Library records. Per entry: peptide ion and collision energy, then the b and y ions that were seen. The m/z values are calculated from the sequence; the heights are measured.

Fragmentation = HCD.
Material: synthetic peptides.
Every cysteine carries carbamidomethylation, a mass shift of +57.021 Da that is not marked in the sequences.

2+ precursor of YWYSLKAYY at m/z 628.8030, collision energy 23
(182.081,162) = y1+
(345.145,66) = y2+
(350.150,663) = b2+
(416.182,12) = y3+
(454.232,12) = y7++
(456.734,8) = b7++
(513.213,69) = b3+
(538.266,37) = b8++
(544.277,73) = y4+
(547.271,56) = y8++
(600.245,22) = b4+
(657.361,62) = y5+
(713.329,16) = b5+
(744.393,253) = y6+
(841.424,11) = b6+
(907.456,1000) = y7+
(912.461,107) = b7+
(1075.525,154) = b8+
(1093.535,73) = y8+

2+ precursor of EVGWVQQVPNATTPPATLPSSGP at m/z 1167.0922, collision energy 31
(116.071,97) = y1+
(173.092,73) = y2+
(229.118,18) = b2+
(260.124,131) = y3+
(286.140,21) = b3+
(347.156,60) = y4+
(444.209,1000) = y5+
(472.219,71) = b4+
(557.293,123) = y6+
(571.287,82) = b5+
(658.341,9) = y7+
(699.346,68) = b6+
(826.430,49) = y9+
(827.405,146) = b7+
(923.483,843) = y10+
(926.473,285) = b8+
(1023.526,10) = b9+
(1024.531,47) = y11+
(1208.606,25) = b11+
(1309.654,14) = b12+
(1310.659,12) = y14+
(1407.711,87) = y15+
(1410.701,42) = b13+

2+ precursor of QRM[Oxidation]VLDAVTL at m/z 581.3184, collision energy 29
(132.102,127) = y1+
(233.150,1000) = y2+
(332.218,25) = y3+
(380.195,194) = b6++
(415.713,333) = b7++
(432.202,39) = b3+
(465.247,108) = b8++
(515.771,217) = b9++
(531.271,44) = b4+
(644.355,91) = b5+
(759.382,267) = b6+
(830.419,732) = b7+
(929.487,933) = b8+
(1030.535,61) = b9+

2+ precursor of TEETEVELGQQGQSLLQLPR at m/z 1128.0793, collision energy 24
(175.119,123) = y1+
(231.098,82) = b2+
(272.172,1000) = y2+
(360.140,84) = b3+
(385.256,632) = y3+
(513.314,432) = y4+
(590.230,221) = b5+
(626.398,385) = y5+
(689.299,310) = b6+
(739.482,112) = y6+
(818.341,282) = b7+
(931.425,231) = b8+
(988.447,89) = b9+
(1011.595,578) = y9+
(1116.505,131) = b10+
(1139.653,402) = y10+
(1244.564,144) = b11+
(1267.712,227) = y11+
(1324.733,955) = y12+
(1437.817,452) = y13+
(1566.860,364) = y14+
(1665.928,141) = y15+
(1870.903,64) = b17+
(1983.987,91) = b18+

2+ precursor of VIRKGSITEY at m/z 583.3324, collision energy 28
(182.081,173) = y1+
(213.160,58) = b2+
(311.124,76) = y2+
(321.208,5) = b6++
(369.261,76) = b3+
(377.750,40) = b7++
(412.171,108) = y3+
(428.274,159) = b8++
(477.256,17) = y8++
(492.795,1000) = b9++
(497.356,53) = b4+
(525.255,8) = y4+
(533.798,39) = y9++
(554.377,34) = b5+
(612.288,5) = y5+
(641.409,61) = b6+
(754.493,354) = b7+
(797.404,39) = y7+
(855.541,229) = b8+
(953.505,70) = y8+
(984.584,138) = b9+
(1066.589,9) = y9+

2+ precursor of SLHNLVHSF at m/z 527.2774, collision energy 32
(166.086,1000) = y1+
(201.123,242) = b2+
(253.118,186) = y2+
(338.182,102) = b3+
(390.177,123) = y3+
(401.222,103) = b7++
(427.219,333) = y7++
(444.738,60) = b8++
(452.225,60) = b4+
(489.246,62) = y4+
(565.309,108) = b5+
(602.330,78) = y5+
(664.378,156) = b6+
(716.373,102) = y6+
(853.432,73) = y7+
(888.469,131) = b8+

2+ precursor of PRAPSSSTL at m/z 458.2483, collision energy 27
(132.102,497) = y1+
(233.150,737) = y2+
(254.161,110) = b2+
(255.145,26) = b5++
(298.661,44) = b6++
(320.182,36) = y3+
(325.198,63) = b3+
(342.177,126) = b7++
(392.701,161) = b8++
(494.246,14) = y5+
(509.283,165) = b5+
(591.298,51) = y6+
(596.315,539) = b6+
(662.336,74) = y7+
(683.347,1000) = b7+
(784.395,640) = b8+
(818.437,39) = y8+